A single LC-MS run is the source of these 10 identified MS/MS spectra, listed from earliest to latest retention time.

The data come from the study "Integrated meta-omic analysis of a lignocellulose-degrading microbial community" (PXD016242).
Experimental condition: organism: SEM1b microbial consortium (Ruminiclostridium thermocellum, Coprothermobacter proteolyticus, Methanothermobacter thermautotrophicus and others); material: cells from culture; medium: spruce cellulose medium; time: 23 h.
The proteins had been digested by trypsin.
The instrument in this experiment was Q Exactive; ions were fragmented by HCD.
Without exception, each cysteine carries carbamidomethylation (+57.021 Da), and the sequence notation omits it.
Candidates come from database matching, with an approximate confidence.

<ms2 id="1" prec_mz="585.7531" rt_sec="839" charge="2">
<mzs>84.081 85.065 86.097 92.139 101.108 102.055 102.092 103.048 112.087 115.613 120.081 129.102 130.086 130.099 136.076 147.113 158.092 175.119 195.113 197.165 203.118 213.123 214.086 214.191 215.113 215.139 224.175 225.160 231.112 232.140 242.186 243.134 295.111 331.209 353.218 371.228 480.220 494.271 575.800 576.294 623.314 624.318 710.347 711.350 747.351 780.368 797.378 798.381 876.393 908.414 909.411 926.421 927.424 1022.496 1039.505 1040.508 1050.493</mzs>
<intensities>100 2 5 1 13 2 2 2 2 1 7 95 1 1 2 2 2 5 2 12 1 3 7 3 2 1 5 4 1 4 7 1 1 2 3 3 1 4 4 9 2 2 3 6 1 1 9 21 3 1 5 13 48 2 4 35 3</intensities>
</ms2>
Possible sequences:
1. FM(ox)EEEENVK (probable, 90%)
Matched intensity: 47%; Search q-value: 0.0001; Species: Coprothermobacter proteolyticus
Matched peaks: 84.08 (immonium K-NH3), 101.11 (immonium K), 102.06 (immonium E), 120.08 (immonium F), 129.10 (y1-H2O), 130.09 (y1-NH3), 147.11 (y1), 231.11 (b2-CH4SO), 295.11 (b2), 747.35 (y6), 876.39 (y7)
Looks chimeric with: KLESSEYVGR, 2+, precursor 584.31. Ions: 175.12 (y1), 232.14 (y2), 242.19 (b2), 331.21 (y3), 371.23 (b3), 494.27 (y4), 623.31 (y5), 710.35 (y6), 797.38 (y7), 926.42 (y8), 1039.51 (y9)

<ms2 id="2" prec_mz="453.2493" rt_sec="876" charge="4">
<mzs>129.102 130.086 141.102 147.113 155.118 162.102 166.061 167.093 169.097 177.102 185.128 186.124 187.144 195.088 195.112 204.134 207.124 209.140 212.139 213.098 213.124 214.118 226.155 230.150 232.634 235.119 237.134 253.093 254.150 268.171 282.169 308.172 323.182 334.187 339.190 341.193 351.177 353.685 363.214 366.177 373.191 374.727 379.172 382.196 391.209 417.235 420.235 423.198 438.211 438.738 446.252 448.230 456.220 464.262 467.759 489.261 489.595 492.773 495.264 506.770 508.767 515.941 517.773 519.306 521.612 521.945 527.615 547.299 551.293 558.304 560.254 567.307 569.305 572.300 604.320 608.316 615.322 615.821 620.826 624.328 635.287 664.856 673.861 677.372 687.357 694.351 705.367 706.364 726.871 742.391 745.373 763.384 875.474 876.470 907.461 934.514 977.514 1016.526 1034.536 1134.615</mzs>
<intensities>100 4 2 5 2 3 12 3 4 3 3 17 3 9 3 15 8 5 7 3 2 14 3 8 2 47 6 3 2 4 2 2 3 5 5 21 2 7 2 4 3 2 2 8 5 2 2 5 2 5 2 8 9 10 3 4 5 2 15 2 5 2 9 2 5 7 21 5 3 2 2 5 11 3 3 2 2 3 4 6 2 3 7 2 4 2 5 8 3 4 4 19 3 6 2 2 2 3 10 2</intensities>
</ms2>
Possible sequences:
1. TKPHVNVGTIGHIDHGK (secure, 99%)
Matched intensity: 82%; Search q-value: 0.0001; Species: Coprothermobacter proteolyticus
Matched peaks: 129.10 (y1-H2O), 130.09 (y1-NH3), 147.11 (y1), 167.09 (internal-GH-CO), 186.12 (y2-H2O), 195.09 (internal-GH), 204.13 (y2), 207.12 (internal-PH-CO), 209.14 (internal-HV-CO), 212.14 (b2-H2O), 213.12 (b2-NH3), 214.12 (internal-VN), 226.16 (internal-KP), 230.15 (b2), 232.63 (b4++), 235.12 (internal-PH), 237.13 (internal-HV), 253.09 (internal-DH), 282.17 (b5++), 308.17 (internal-IGH), 323.18 (y3-H2O), 334.19 (internal-PHV), 339.19 (b6++), 341.19 (y3), 351.18 (internal-HVN), 353.69 (y6++), 363.21 (internal-KPH), 366.18 (internal-HID), 373.19 (y7-H2O++), 382.20 (y7++), 417.24 (b8++), 423.20 (internal-GHID), 438.21 (y4-H2O), 438.74 (y8++), 446.25 (b4-H2O), 448.23 (internal-PHVN), 456.22 (y4), 464.26 (b4), 467.76 (b9++), 489.26 (y9++), 495.26 (y14+++), 508.77 (y10-H2O++), 517.77 (y10++), 527.62 (y15+++), 547.30 (internal-PHVNV), 551.29 (y5-H2O), 558.30 (y11-H2O++), 567.31 (y11++), 569.31 (y5), 604.32 (internal-PHVNVG), 615.32 (y12-H2O++), 615.82 (y12-NH3++), 624.33 (y12++), 664.86 (y13-H2O++), 673.86 (y13++), 677.37 (b6), 706.36 (y6), 742.39 (y14++), 745.37 (y7-H2O), 763.38 (y7), 876.47 (y8), 934.51 (b9), 977.51 (y9), 1016.53 (y10-H2O), 1034.54 (y10)

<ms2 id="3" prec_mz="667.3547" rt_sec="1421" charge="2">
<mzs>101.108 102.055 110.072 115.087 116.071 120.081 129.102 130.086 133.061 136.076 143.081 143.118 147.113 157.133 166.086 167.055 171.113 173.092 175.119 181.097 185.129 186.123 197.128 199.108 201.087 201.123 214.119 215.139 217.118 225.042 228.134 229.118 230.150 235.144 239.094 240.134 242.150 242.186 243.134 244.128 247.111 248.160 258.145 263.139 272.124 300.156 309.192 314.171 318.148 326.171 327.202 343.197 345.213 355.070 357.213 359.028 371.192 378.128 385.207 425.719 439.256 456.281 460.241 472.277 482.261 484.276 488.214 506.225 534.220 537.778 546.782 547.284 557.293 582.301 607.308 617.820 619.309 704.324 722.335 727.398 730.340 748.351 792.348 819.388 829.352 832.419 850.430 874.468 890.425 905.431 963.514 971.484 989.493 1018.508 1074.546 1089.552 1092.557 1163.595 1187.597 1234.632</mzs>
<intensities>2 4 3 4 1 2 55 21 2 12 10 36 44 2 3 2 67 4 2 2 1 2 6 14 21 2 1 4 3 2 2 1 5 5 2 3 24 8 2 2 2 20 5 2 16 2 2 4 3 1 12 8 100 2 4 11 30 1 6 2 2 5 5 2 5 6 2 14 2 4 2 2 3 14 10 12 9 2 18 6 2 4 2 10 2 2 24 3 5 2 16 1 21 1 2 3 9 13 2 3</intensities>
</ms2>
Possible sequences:
1. VAAEIKDFDPTK (secure, 99%)
Matched intensity: 84%; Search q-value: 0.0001; Species: Acetivibrio thermocellus
Matched peaks: 101.11 (immonium K), 102.06 (immonium E), 115.09 (internal-AA-CO), 120.08 (immonium F), 129.10 (y1-H2O), 130.09 (y1-NH3), 143.08 (internal-AA), 143.12 (a2), 147.11 (y1), 171.11 (b2), 173.09 (internal-AE-CO), 181.10 (internal-PT-H2O), 199.11 (internal-PT), 201.09 (internal-AE), 215.14 (internal-EI-CO), 230.15 (y2-H2O), 242.15 (b3), 242.19 (internal-IK), 243.13 (internal-EI), 244.13 (internal-KD), 248.16 (y2), 272.12 (internal-AAE), 314.17 (internal-AEI), 327.20 (y3-H2O), 343.20 (a4), 345.21 (y3), 357.21 (internal-IKD), 371.19 (b4), 378.13 (internal-DFD), 385.21 (internal-AAEI), 425.72 (y7++), 456.28 (a5), 460.24 (y4), 482.26 (y8++), 484.28 (b5), 506.23 (internal-KDFD), 537.78 (y9-H2O++), 546.78 (y9++), 547.28 (y9++ 13C), 582.30 (y10++), 607.31 (y5), 617.82 (y11++), 704.32 (y6-H2O), 722.34 (y6), 727.40 (b7), 832.42 (y7-H2O), 850.43 (y7), 874.47 (b8), 963.51 (y8), 971.48 (b9-H2O), 989.49 (b9), 1074.55 (y9-H2O), 1092.56 (y9), 1163.60 (y10), 1187.60 (b11), 1234.63 (y11)

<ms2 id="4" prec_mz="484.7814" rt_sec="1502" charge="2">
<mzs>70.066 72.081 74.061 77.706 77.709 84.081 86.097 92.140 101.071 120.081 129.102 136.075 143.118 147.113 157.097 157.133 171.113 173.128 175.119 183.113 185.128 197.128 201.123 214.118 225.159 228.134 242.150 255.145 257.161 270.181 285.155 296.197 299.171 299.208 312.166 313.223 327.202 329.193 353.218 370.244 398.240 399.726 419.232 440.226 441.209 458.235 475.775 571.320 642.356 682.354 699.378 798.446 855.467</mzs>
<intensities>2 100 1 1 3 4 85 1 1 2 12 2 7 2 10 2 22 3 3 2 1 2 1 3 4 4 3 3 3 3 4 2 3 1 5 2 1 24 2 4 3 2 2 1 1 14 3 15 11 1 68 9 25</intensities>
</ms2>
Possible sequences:
1. LGVGAIEGPR (secure, 99%)
Matched intensity: 92%; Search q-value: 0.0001; Species: Methanothermobacter thermautotrophicus
Matched peaks: 70.07 (immonium P), 72.08 (immonium V), 86.10 (immonium L/I), 129.10 (internal-GV-CO), 143.12 (a2), 157.10 (internal-GV), 157.13 (internal-AI-CO), 171.11 (b2), 175.12 (y1), 185.13 (internal-AI), 214.12 (internal-GVG), 228.13 (internal-VGA), 242.15 (internal-GAI), 255.15 (y2-NH3), 270.18 (b3), 285.16 (internal-GVGA), 299.21 (a4), 312.17 (y3-NH3), 327.20 (b4), 329.19 (y3), 370.24 (a5), 398.24 (b5), 399.73 (y8++), 419.23 (y9-H2O++), 440.23 (y4-H2O), 441.21 (y4-NH3), 458.24 (y4), 475.78 (precursor-H2O++), 571.32 (y5), 642.36 (y6), 682.35 (y7-NH3), 699.38 (y7), 798.45 (y8), 855.47 (y9)

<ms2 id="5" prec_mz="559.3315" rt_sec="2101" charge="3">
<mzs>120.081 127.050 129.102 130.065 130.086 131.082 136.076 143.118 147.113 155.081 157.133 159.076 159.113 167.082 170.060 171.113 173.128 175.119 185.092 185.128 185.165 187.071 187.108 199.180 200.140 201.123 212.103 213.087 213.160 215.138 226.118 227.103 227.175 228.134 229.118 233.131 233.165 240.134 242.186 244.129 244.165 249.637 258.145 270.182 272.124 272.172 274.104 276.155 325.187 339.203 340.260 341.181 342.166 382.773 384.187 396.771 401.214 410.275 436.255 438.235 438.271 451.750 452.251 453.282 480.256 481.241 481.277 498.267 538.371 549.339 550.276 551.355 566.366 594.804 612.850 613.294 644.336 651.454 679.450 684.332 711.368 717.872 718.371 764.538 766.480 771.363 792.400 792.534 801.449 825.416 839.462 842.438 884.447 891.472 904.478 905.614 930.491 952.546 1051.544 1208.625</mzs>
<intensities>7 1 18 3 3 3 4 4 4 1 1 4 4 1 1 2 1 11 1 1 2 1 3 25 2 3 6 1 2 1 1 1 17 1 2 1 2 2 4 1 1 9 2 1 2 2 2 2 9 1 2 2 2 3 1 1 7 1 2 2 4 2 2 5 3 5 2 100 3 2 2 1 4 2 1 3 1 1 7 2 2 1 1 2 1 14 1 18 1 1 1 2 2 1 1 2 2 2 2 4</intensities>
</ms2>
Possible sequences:
1. ILLKPNLLSADPPER (secure, 99%)
Matched intensity: 67%; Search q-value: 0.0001; Species: Acetivibrio thermocellus
Matched peaks: 131.08 (internal-SA-CO), 159.08 (internal-SA), 173.13 (internal-LS-CO), 175.12 (y1), 185.09 (internal-DP-CO), 187.07 (internal-AD), 199.18 (a2), 200.14 (internal-NL-CO), 201.12 (internal-LS), 212.10 (internal-PN), 213.09 (internal-DP), 227.10 (internal-PE), 227.18 (b2), 228.13 (internal-NL), 242.19 (internal-LK), 249.64 (y4++), 274.10 (internal-SAD), 325.19 (internal-PNL), 340.26 (b3), 384.19 (y3-NH3), 396.77 (b7++), 401.21 (y3), 438.27 (internal-PNLL), 453.28 (internal-LKPN), 480.26 (y4-H2O), 481.24 (y4-NH3), 498.27 (y4), 613.29 (y5), 651.45 (a6), 679.45 (b6), 684.33 (y6), 764.54 (a7), 771.36 (y7), 792.53 (b7), 884.45 (y8), 905.61 (b8), 1208.63 (y11)

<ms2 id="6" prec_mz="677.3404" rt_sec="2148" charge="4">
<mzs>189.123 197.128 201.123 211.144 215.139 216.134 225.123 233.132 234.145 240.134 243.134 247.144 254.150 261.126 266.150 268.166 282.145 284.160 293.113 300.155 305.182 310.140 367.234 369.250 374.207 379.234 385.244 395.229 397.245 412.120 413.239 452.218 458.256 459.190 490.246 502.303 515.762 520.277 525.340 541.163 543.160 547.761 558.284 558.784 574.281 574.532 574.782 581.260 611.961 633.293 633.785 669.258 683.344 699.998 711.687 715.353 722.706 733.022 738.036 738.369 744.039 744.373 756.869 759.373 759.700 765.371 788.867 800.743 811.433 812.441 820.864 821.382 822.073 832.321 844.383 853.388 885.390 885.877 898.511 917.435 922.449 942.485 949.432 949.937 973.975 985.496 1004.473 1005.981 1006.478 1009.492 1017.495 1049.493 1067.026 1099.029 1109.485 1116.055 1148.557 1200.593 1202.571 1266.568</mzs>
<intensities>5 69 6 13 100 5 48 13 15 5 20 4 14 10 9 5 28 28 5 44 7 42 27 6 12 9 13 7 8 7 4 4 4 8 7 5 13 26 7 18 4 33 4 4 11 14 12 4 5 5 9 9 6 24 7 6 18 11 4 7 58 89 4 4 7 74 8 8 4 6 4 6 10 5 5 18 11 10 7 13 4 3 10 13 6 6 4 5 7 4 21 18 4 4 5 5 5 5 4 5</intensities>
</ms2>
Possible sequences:
1. EIGLPVSLKEM(ox)NIGDDRLEEM(ox)ASK (secure, 99%)
Matched intensity: 53%; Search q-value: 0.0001; Species: Acetivibrio thermocellus
Matched peaks: 215.14 (a2), 216.13 (y2-H2O), 225.12 (b2-H2O), 234.15 (y2), 243.13 (b2), 266.15 (internal-PVS-H2O), 268.17 (internal-GLP), 282.15 (b3-H2O), 284.16 (internal-PVS), 300.16 (b3), 305.18 (y3), 367.23 (internal-GLPV), 385.24 (a4), 395.23 (b4-H2O), 397.25 (internal-LPVS), 413.24 (b4), 452.22 (y4), 490.25 (y8++), 515.76 (y9-CH4SO++), 525.34 (internal-PVSLK), 547.76 (y9++), 581.26 (y5), 633.29 (y16+++), 633.79 (y11++), 700.00 (y18+++), 733.02 (y19+++), 765.37 (y20+++), 788.87 (y14-CH4SO++), 820.86 (y14++), 822.07 (y22+++), 853.39 (y15-CH4SO++), 885.39 (y15++), 917.44 (y16-CH4SO++), 942.49 (b17++), 949.43 (y16++), 949.94 (y16++ 13C), 973.98 (y17-CH4SO++), 1005.98 (y17++), 1006.48 (y17++ 13C), 1017.50 (y18-CH4SO++), 1049.49 (y18++), 1067.03 (y19-CH4SO++), 1099.03 (y19++), 1202.57 (y11-CH4SO), 1266.57 (y11)

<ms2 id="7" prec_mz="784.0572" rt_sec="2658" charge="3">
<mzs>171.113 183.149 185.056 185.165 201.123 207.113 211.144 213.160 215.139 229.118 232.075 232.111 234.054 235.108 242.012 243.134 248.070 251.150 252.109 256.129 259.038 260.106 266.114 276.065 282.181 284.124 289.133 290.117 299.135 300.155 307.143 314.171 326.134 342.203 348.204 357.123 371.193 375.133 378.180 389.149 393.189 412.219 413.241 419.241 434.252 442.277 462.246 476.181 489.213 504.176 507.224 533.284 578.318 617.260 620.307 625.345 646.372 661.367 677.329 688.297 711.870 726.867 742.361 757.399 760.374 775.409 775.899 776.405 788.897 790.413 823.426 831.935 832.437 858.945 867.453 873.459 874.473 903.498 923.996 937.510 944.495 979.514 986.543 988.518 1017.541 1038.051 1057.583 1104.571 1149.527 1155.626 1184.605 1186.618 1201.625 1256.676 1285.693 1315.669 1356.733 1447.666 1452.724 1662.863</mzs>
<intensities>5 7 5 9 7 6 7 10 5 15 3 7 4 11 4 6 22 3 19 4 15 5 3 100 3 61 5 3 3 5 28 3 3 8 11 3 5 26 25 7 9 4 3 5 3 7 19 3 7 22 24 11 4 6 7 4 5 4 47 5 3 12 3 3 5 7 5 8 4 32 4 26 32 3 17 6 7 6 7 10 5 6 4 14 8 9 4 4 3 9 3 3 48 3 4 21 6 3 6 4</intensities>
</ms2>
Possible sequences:
1. DCVELAPLHNPSNIIGIEACK (secure, 99%)
Matched intensity: 73%; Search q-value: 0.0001; Species: Acetivibrio thermocellus
Matched peaks: 171.11 (internal-IG), 183.15 (internal-PL-CO), 201.12 (internal-VE-CO), 211.14 (internal-PL), 215.14 (internal-EL-CO), 229.12 (internal-VE), 232.08 (internal-AC), 232.11 (internal-CV-CO), 243.13 (internal-EL), 248.07 (a2), 251.15 (internal-LH), 252.11 (internal-HN), 260.11 (internal-CV), 276.07 (b2), 282.18 (internal-LAP), 289.13 (y2-H2O), 290.12 (y2-NH3), 299.14 (internal-NPS), 300.16 (internal-GIE), 307.14 (y2), 314.17 (internal-ELA), 342.20 (internal-VEL), 348.20 (internal-PLH), 357.12 (b3-H2O), 371.19 (internal-GIEA), 375.13 (b3), 378.18 (y3), 389.15 (internal-CVE), 412.22 (internal-PSNI), 413.24 (internal-VELA), 419.24 (internal-APLH), 462.25 (internal-PLHN), 476.18 (a4), 489.21 (y4-H2O), 504.18 (b4), 507.22 (y4), 617.26 (b5), 620.31 (y5), 677.33 (y6), 688.30 (b6), 726.87 (y13++), 790.41 (y7), 823.43 (y15-NH3++), 831.94 (y15++), 832.44 (y15++ 13C), 858.95 (y16-NH3++), 867.45 (y16++), 903.50 (y8), 924.00 (y17++), 979.51 (y18-H2O++), 988.52 (y18++), 1017.54 (y9), 1038.05 (y19++), 1104.57 (y10), 1149.53 (b10), 1184.61 (y11-NH3), 1201.63 (y11), 1315.67 (y12), 1447.67 (b13), 1452.72 (y13), 1662.86 (y15)

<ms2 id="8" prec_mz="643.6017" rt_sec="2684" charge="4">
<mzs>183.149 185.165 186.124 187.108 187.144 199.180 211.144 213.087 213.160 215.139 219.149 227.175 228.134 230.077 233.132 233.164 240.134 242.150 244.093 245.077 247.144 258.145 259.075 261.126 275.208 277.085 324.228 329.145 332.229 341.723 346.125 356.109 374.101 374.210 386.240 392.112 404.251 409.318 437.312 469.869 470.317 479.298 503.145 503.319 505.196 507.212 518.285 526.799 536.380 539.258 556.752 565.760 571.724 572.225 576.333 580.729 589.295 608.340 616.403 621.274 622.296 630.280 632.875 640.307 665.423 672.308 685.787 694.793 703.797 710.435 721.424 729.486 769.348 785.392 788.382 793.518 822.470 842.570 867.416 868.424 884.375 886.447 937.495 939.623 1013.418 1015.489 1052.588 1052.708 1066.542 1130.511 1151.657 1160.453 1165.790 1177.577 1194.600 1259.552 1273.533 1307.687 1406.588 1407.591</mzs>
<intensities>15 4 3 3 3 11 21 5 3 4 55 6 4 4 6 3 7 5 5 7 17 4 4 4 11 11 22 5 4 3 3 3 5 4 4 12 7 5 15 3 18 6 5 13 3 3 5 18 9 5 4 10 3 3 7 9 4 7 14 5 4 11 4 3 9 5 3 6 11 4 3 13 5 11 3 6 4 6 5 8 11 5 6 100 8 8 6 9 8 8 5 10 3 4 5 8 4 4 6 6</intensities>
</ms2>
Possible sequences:
1. FVSSHGGLTEDEM(ox)IIPLIIVEKK (secure, 99%)
Matched intensity: 71%; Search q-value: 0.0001; Species: Acetivibrio thermocellus
Matched peaks: 183.15 (internal-IP-CO), 185.17 (internal-IV-CO), 187.11 (internal-VS), 187.14 (internal-LT-CO), 199.18 (internal-II-CO), 211.14 (internal-IP), 213.16 (internal-IV), 215.14 (internal-LT), 219.15 (a2), 227.18 (internal-II), 228.13 (internal-GGL), 233.13 (internal-M(ox)I-CO), 240.13 (internal-EK-H2O), 245.08 (internal-ED), 247.14 (b2), 258.15 (internal-EK), 259.08 (internal-EM(ox)-H2O), 261.13 (internal-M(ox)I), 275.21 (y2), 277.09 (internal-EM(ox)), 324.23 (internal-IIP), 346.13 (internal-TED), 374.10 (internal-DEM(ox)-H2O), 374.21 (internal-M(ox)II), 386.24 (y3-H2O), 392.11 (internal-DEM(ox)), 404.25 (y3), 437.31 (internal-IIPL), 470.32 (y8++), 503.32 (y4), 505.20 (internal-DEM(ox)I), 536.38 (internal-PLIIV), 556.75 (b11-H2O++), 565.76 (b11++), 616.40 (y5), 621.27 (b12-H2O++), 630.28 (b12++), 665.42 (internal-PLIIVE), 672.31 (b7), 694.79 (b13-H2O++), 703.80 (b13++), 729.49 (y6), 785.39 (b8), 842.57 (y7), 868.42 (b9-H2O), 886.45 (b9), 939.62 (y8), 1015.49 (b10), 1052.71 (y9), 1130.51 (b11), 1165.79 (y10), 1259.55 (b12), 1406.59 (b13), 1407.59 (b13 13C)

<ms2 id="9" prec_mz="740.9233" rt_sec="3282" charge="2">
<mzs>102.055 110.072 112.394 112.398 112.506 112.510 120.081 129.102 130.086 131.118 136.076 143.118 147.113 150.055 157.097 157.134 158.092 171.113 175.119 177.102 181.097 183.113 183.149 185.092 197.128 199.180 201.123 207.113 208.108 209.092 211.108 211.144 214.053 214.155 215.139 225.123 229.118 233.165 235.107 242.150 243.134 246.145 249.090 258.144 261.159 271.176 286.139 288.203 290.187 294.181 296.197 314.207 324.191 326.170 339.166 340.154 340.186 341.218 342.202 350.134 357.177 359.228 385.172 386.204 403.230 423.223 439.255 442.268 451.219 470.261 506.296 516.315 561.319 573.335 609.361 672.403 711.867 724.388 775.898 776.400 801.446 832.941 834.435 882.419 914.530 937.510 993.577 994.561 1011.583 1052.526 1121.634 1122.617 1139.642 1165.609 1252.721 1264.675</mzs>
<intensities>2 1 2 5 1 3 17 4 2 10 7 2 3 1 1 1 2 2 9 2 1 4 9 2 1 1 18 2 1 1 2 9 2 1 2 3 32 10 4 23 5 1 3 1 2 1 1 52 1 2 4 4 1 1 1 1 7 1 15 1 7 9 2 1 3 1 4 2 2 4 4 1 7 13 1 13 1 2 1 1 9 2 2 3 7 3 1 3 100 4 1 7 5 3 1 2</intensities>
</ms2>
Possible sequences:
1. LDIQPLEVGIDLR (secure, 99%)
Matched intensity: 74%; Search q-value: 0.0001; Species: Methanothermobacter thermautotrophicus
Matched peaks: 102.06 (immonium E), 129.10 (internal-VG-CO), 143.12 (internal-GI-CO), 157.10 (internal-VG), 158.09 (y1-NH3), 171.11 (internal-GI), 175.12 (y1), 183.15 (internal-PL-CO), 201.12 (a2), 211.11 (b2-H2O), 211.14 (internal-PL), 214.16 (internal-IQ-CO), 215.14 (internal-LE-CO), 225.12 (internal-LE-H2O), 229.12 (b2), 242.15 (internal-IQ), 243.13 (internal-LE), 271.18 (y2-NH3), 286.14 (internal-EVG), 288.20 (y2), 314.21 (a3), 324.19 (b3-H2O), 340.19 (internal-PLE), 342.20 (b3), 357.18 (internal-DIQ), 386.20 (y3-NH3), 403.23 (y3), 439.26 (internal-PLEV), 442.27 (a4), 470.26 (b4), 506.30 (y9++), 516.32 (y4), 561.32 (y10-H2O++), 573.34 (y5), 609.36 (internal-PLEVGI), 672.40 (y6), 801.45 (y7), 914.53 (y8), 993.58 (y9-H2O), 994.56 (y9-NH3), 1011.58 (y9), 1121.63 (y10-H2O), 1122.62 (y10-NH3), 1139.64 (y10), 1252.72 (y11)
Looks chimeric with: FITM(ox)FSDVVLGISKDEFEK, 3+, precursor 741.04. Ions: 147.11 (y1), 261.16 (b2), 423.22 (y3), 882.42 (y7), 1052.53 (y9), 1165.61 (y10), 1264.68 (y11)

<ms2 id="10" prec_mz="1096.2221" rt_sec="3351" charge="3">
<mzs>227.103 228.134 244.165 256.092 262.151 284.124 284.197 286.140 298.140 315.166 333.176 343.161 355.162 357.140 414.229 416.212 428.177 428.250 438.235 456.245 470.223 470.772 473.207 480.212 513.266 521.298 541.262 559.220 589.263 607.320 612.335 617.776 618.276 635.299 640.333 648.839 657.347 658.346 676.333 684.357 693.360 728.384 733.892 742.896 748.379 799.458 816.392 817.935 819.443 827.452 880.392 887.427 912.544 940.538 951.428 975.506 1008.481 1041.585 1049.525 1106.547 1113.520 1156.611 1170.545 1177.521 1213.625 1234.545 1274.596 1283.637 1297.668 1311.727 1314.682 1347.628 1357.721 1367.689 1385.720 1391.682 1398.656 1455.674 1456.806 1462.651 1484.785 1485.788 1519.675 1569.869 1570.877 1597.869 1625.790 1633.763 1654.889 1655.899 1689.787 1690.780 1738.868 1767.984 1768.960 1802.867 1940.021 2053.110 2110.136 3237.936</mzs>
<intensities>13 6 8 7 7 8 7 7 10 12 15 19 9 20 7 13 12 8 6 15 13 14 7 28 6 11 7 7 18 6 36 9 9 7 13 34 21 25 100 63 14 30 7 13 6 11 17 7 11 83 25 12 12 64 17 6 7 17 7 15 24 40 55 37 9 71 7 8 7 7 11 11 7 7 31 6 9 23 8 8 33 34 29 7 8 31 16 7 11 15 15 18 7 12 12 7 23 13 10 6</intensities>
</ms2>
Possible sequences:
1. RWNTVAVITDGTAVLGLGDIGPEAGM(ox)PVM(ox)EGK (secure, 99%)
Matched intensity: 84%; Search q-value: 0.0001; Species: Thermoclostridium stercorarium
Matched peaks: 227.10 (internal-PE), 228.13 (internal-GLG), 284.12 (internal-GPE), 284.20 (internal-AVI), 286.14 (internal-LGD), 298.14 (internal-PEA), 315.17 (y3-H2O), 333.18 (y3), 343.16 (internal-GLGD), 355.16 (internal-GPEA), 414.23 (b7++), 416.21 (y4-CH4SO), 470.77 (b8++), 473.21 (internal-PVM(ox)E), 480.21 (y4), 521.30 (b9++), 589.26 (y11++), 607.32 (b11++), 612.34 (y6-CH4SO), 617.78 (y12++), 618.28 (y12++ 13C), 648.84 (b12-H2O++), 657.35 (b5), 676.33 (y6), 684.36 (b13-H2O++), 693.36 (b13++), 728.38 (b6), 733.89 (b14-H2O++), 742.90 (b14++), 799.46 (a7), 816.39 (y8-CH4SO), 819.44 (b16-NH3++), 827.45 (b7), 880.39 (y8), 887.43 (y9-CH4SO), 912.54 (a8), 940.54 (b8), 951.43 (y9), 1041.59 (b9), 1113.52 (y11-CH4SO), 1156.61 (b10), 1170.55 (y12-CH4SO), 1177.52 (y11), 1213.63 (b11), 1234.55 (y12), 1283.64 (y13-CH4SO), 1314.68 (b12), 1347.63 (y13), 1357.72 (a13), 1385.72 (b13), 1398.66 (y14-CH4SO), 1455.67 (y15-CH4SO), 1462.65 (y14), 1484.79 (b14), 1485.79 (b14 13C), 1519.68 (y15), 1569.87 (a15), 1570.88 (a15 13C), 1597.87 (b15), 1625.79 (y17-CH4SO), 1654.89 (b16), 1655.90 (b16 13C), 1689.79 (y17), 1690.78 (y17 13C), 1738.87 (y18-CH4SO), 1767.98 (b17), 1802.87 (y18), 1940.02 (b19), 2053.11 (b20), 2110.14 (b21)